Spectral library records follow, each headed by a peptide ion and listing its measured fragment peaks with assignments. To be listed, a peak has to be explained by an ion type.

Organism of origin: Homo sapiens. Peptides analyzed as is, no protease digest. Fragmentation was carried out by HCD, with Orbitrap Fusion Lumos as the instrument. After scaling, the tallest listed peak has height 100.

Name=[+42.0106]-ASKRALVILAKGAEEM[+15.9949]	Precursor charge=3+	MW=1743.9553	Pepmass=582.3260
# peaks
- m/z 166.0529 | ab 80 | annotation y1
- m/z 277.0844 | ab 29 | annotation y2-H2O
- m/z 295.0950 | ab 12 | annotation y2
- m/z 335.2042 | ab 14 | annotation b6^2
- m/z 384.7378 | ab 42 | annotation b7^2
- m/z 441.2808 | ab 57 | annotation b8^2
- m/z 497.8232 | ab 13 | annotation b9^2
- m/z 560.9924 | ab 50 | annotation precursor-CH4SO^3
- m/z 576.3218 | ab 14 | annotation precursor-H2O^3
- m/z 661.4184 | ab 19 | annotation b13^2
- m/z 669.4021 | ab 32 | annotation b6
- m/z 680.2912 | ab 31 | annotation y6
- m/z 687.3290 | ab 19 | annotation y7-CH4SO
- m/z 725.9397 | ab 37 | annotation b14^2
- m/z 733.3171 | ab 23 | annotation y7-H2O
- m/z 751.3278 | ab 87 | annotation y7
- m/z 768.4700 | ab 95 | annotation b7
- m/z 790.4606 | ab 56 | annotation b15^2
- m/z 800.4126 | ab 21 | annotation y8-CH4SO
- m/z 846.4014 | ab 23 | annotation y8-H2O
- m/z 864.4117 | ab 100 | annotation y8
- m/z 881.5549 | ab 62 | annotation b8
- m/z 977.4957 | ab 36 | annotation y9
- m/z 994.6399 | ab 24 | annotation b9
- m/z 1065.6760 | ab 30 | annotation b10
Posterior probability: 99%